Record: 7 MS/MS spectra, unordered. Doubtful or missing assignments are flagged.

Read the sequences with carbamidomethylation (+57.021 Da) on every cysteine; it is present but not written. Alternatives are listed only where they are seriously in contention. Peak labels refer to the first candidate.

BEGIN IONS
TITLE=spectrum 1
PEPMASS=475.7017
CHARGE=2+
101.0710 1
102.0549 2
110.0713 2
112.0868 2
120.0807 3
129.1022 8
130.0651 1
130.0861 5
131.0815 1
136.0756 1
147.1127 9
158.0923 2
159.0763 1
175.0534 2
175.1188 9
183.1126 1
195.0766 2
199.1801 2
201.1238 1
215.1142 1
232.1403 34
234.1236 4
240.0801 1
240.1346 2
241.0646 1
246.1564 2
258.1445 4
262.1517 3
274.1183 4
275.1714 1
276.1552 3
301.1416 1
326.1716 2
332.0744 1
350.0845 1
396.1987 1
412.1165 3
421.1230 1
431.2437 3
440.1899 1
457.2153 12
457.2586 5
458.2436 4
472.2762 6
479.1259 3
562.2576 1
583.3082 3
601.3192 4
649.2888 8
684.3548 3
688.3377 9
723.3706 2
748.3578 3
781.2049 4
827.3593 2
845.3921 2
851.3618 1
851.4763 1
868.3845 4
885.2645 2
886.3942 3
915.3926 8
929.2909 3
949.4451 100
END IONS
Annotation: 147.11 y1 +K, 276.16 y2 +E, 472.28 y4 +PV, 601.32 y5 +E, 748.36 y6 +M(ox), 350.08 b2 +(ac)-CM(ox), 479.13 b3 +E, 129.10 y1-H2O, 130.09 y1-NH3, 258.14 y2-H2O, 583.31 y5-H2O, 684.35 y6-CH4SO, 332.07 b2-H2O, 175.05 a1, 102.05 imm E
Possible peptides:
1. (ac)-CM(ox)EPVEK - 0.40
2. another sequence or form - 0.60

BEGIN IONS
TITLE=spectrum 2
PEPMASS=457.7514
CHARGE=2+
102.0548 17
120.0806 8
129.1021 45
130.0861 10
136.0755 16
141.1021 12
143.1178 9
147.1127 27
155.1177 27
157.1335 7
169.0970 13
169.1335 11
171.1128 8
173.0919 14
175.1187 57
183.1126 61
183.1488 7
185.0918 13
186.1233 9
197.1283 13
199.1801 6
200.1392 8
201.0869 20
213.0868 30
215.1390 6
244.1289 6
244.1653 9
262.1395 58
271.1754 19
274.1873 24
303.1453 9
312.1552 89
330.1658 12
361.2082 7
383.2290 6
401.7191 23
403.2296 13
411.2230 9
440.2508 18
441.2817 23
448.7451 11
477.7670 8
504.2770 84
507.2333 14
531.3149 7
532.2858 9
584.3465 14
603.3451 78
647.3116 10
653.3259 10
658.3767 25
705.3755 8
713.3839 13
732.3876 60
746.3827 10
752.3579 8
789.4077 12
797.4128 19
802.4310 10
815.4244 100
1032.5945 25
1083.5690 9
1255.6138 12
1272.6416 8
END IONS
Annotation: 175.12 y1 +R, 274.19 y2 +V, 403.23 y3 +E, 504.28 y4 +T, 603.35 y5 +V, 732.39 y6 +E, 789.41 y7 +G, 183.11 b2 +(+26)-VG, 312.16 b3 +E, 411.22 b4 +V, 244.13 y4-NH3²⁺, 155.12 a2, 383.23 a4, 448.75 precursor-H2O²⁺, 330.17 internal EVT, 102.05 imm E
Possible peptides:
1. (+26)-VGEVTEVR - 0.70
2. another sequence or form - 0.30

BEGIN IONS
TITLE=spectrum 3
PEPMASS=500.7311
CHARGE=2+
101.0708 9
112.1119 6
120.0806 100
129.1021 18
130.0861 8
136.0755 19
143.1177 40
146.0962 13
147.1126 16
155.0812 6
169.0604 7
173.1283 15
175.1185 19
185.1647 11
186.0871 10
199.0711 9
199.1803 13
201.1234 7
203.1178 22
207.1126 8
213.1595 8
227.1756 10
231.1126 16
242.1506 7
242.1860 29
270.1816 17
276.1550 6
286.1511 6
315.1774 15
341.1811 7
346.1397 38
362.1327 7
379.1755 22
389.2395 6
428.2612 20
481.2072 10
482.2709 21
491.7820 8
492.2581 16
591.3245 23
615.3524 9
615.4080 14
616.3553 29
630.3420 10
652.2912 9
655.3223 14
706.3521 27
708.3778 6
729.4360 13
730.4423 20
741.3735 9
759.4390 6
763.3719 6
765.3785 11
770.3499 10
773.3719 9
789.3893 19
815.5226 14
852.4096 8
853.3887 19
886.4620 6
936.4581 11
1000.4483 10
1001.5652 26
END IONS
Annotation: 175.12 y1 +R, 379.18 y3 +GM(ox), 492.26 y4 +L, 655.32 y5 +Y, 770.35 y6 +D, 231.11 b2 +(+26)-FG, 346.14 b3 +D, 315.18 y3-CH4SO, 428.26 y4-CH4SO, 591.32 y5-CH4SO, 706.35 y6-CH4SO, 763.37 y7-CH4SO, 146.10 a1, 203.12 a2, 1000.45 precursor, 481.21 internal YLGM(ox), 120.08 imm F, 136.08 imm Y
Possible peptides:
1. (+26)-FGDYLGM(ox)R - 0.65
2. another sequence or form - 0.35

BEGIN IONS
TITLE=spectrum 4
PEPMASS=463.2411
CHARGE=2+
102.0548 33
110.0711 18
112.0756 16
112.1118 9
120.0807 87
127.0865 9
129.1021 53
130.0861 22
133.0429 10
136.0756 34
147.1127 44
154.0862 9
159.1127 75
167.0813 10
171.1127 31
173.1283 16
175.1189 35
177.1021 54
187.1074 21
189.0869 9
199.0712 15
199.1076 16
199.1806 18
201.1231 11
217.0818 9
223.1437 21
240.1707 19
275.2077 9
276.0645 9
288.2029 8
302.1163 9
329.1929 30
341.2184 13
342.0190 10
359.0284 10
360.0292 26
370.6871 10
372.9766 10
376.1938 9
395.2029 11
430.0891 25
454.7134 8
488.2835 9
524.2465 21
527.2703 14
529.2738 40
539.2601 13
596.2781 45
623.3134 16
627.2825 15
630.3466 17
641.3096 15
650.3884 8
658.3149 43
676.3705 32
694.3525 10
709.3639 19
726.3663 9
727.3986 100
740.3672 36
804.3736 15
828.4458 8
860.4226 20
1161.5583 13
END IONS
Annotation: 175.12 y1 +R, 329.19 y3 +PG, 529.27 y5 +AE, 658.31 y6 +E, 127.09 a1, 240.17 a2, 102.05 imm E
Possible peptides:
1. (+26)-QLEAEPGR - 0.35
2. another sequence or form - 0.65

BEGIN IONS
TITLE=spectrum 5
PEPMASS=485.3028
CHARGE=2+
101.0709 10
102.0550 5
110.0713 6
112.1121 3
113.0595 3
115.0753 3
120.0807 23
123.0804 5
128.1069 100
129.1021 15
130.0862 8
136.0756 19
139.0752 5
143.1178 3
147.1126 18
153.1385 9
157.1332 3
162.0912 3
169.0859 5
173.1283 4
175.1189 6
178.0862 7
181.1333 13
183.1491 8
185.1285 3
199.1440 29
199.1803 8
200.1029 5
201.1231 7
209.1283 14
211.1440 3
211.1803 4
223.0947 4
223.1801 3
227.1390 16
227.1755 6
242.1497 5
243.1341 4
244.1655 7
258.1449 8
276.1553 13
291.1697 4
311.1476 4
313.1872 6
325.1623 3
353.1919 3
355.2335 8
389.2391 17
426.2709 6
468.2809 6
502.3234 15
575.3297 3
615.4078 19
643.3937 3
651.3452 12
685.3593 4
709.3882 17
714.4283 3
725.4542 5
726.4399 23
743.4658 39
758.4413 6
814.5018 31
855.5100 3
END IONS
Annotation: 147.11 y1 +K, 276.16 y2 +E, 389.24 y3 +I, 502.32 y4 +L, 615.41 y5 +L, 743.47 y6 +Q, 814.50 y7 +A, 227.14 b2 +(ac)-LA, 468.28 b4 +QL, 129.10 y1-H2O, 130.09 y1-NH3, 258.14 y2-H2O, 725.45 y6-H2O, 726.44 y6-NH3, 209.13 b2-H2O, 128.11 a1, 199.14 a2, 199.18 internal LL-CO, 200.10 internal AQ, 227.18 internal LL, 242.15 internal QL, 243.13 internal IE, 313.19 internal AQL, 355.23 internal QLL, 426.27 internal AQLL, 101.07 imm Q, 102.06 imm E
Possible peptides:
1. (ac)-LAQLLIEK - 0.75
2. another sequence or form - 0.25

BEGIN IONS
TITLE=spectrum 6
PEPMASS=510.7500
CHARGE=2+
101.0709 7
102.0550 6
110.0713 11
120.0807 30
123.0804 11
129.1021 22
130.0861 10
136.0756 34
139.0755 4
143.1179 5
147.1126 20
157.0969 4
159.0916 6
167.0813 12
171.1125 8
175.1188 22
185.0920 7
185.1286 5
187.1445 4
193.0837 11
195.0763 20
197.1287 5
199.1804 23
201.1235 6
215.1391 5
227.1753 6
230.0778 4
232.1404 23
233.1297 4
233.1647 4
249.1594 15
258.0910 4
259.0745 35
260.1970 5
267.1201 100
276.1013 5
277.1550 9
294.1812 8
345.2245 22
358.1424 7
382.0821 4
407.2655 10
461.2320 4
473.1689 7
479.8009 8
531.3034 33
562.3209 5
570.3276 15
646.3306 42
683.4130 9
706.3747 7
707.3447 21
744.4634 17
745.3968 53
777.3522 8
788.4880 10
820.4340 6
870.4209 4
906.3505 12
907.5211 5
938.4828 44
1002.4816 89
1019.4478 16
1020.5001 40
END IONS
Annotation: 175.12 y1 +R, 232.14 y2 +G, 345.22 y3 +L, 531.30 y4 +W, 646.33 y5 +D, 745.40 y6 +V, 276.10 b2 +QM(ox), 258.09 b2-H2O, 259.07 b2-NH3, 358.14 b3-NH3, 473.17 b4-NH3, 101.07 a1, 159.09 imm W
Possible peptides:
1. QM(ox)VDWLGR - 0.99
Theoretical neutral mass: 1019.4859 Da; Error: -0.4 ppm; Backbone bonds with an ion: 6 of 7; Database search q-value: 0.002

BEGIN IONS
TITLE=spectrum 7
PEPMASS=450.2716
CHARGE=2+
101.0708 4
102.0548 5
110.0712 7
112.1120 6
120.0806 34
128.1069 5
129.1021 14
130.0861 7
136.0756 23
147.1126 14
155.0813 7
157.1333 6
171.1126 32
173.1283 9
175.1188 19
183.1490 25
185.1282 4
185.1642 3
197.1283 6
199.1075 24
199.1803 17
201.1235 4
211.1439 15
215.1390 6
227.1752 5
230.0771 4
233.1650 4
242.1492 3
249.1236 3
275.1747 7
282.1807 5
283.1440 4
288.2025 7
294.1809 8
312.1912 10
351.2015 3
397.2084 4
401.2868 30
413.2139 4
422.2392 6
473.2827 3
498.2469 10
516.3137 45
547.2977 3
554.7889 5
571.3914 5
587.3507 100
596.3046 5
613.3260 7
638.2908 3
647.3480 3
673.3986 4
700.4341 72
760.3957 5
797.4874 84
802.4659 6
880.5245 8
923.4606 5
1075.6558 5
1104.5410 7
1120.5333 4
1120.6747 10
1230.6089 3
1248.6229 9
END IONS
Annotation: 175.12 y1 +R, 288.20 y2 +L, 401.29 y3 +L, 571.39 y5 +LG, 700.43 y6 +E, 797.49 y7 +P, 199.11 b2 +TP, 171.11 a2, 397.21 internal PELG, 102.05 imm E
Possible peptides:
1. TPELGLLR isolated at M+1 - 0.99
Theoretical neutral mass: 897.5284 Da; Backbone bonds with an ion: 6 of 7; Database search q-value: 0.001

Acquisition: The sample material stems from Nicotiana benthamiana. Cleavage enzyme: trypsin. These are deconvoluted peaks, so an ion of higher charge, the precursor included, can appear at its 1+ m/z.